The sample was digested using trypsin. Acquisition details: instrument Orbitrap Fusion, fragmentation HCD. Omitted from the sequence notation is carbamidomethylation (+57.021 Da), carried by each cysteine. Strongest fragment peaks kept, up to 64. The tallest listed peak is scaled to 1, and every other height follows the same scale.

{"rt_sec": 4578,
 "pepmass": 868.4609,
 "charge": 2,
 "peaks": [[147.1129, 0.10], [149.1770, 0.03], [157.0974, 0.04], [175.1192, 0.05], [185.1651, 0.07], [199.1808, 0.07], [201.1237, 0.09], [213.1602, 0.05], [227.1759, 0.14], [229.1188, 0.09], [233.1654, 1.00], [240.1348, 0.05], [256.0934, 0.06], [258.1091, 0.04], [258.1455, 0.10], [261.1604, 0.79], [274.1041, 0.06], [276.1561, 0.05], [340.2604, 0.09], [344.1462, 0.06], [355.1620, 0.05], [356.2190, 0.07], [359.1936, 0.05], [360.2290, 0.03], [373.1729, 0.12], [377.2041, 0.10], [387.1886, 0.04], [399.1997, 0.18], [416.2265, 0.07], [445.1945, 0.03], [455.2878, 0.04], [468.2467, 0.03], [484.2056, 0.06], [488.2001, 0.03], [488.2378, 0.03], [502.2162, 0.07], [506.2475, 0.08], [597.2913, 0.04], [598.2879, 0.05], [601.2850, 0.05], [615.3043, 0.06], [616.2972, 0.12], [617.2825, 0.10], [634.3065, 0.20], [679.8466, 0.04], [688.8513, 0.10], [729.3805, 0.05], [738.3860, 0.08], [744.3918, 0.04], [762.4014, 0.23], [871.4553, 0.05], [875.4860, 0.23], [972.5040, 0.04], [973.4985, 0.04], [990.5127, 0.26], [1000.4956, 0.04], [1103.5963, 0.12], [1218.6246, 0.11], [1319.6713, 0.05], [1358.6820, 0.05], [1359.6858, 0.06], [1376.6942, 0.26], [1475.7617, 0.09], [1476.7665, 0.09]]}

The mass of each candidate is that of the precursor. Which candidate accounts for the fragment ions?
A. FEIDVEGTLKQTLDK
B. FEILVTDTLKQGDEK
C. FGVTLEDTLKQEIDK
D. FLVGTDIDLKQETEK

Option D. Ion matches (b and y): 1 for A, 2 for B, 2 for C and 17 for D.

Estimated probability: 0.99
Matched peaks:
147.1129 y1
157.0974 int(VG)
185.1651 int(LV-CO)
201.1237 int(DI-CO)
213.1602 int(LV)
229.1188 int(DI)
233.1654 a2
256.0934 int(GTD-H2O)
258.1091 int(QE)
258.1455 y2-H2O
261.1604 b2
274.1041 int(GTD)
276.1561 y2
344.1462 int(DID)
359.1936 y3-H2O
360.2290 b3
373.1729 int(VGTD)
377.2041 y3
387.1886 int(GTDI)
445.1945 int(TDID)
488.2001 int(QETE)
488.2378 y4-H2O
506.2475 y4
616.2972 y5-H2O
617.2825 y5-NH3
634.3065 y5
679.8466 y12-H2O 2+
688.8513 y12 2+
729.3805 y13-H2O 2+
738.3860 y13 2+
744.3918 y6-H2O
762.4014 y6
875.4860 y7
972.5040 y8-H2O
990.5127 y8
1103.5963 y9
1218.6246 y10
1319.6713 y11
1358.6820 y12-H2O
1359.6858 y12-H2O isotope
1376.6942 y12
1475.7617 y13
1476.7665 y13 isotope